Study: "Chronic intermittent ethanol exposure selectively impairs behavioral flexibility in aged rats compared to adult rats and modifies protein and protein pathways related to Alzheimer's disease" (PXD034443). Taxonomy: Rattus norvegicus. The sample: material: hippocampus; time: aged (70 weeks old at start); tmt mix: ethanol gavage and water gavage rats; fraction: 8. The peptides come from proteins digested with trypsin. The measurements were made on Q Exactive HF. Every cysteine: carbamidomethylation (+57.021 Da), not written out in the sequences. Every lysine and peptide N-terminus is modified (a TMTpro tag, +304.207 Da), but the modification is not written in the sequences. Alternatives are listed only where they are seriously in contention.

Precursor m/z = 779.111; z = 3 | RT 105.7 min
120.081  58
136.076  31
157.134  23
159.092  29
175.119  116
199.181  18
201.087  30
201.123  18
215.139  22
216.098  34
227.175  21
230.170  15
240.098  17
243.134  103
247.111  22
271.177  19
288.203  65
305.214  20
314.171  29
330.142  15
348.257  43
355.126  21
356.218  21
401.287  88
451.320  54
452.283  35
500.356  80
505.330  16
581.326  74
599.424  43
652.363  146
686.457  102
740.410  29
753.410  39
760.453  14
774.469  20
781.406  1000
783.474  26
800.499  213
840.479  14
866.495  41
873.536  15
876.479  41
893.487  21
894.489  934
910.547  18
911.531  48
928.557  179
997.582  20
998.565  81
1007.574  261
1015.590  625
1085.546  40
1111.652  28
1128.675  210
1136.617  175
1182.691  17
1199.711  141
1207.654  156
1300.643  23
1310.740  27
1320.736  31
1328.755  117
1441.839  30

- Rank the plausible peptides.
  {"FEAEILEAISQNSVVIIR": 0.99}

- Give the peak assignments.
  immonium F	120.081
y1	175.119
internal IL-CO	199.181
internal EA	201.087
internal IS	201.123
internal EI-CO	215.139
internal SQ	216.098
internal IL	227.175
internal EI	243.134
y2-NH3	271.177
y2	288.203
cleaved tag	305.214
internal AEI	314.171
internal SQN	330.142
internal EIL	356.218
y3	401.287
b1	452.283
y4	500.356
b2	581.326
y5	599.424
b3	652.363
y6	686.457
a4	753.410
b4	781.406
y7-NH3	783.474
y7	800.499
a5	866.495
b5-H2O	876.479
b5	894.489
y8-H2O	910.547
y8-NH3	911.531
y8	928.557
y9-H2O	997.582
y9-NH3	998.565
b6	1007.574
y9	1015.590
y10-NH3	1111.652
y10	1128.675
b7	1136.617
y11-NH3	1182.691
y11	1199.711
b8	1207.654
y12-H2O	1310.740
b9	1320.736
y12	1328.755
y13	1441.839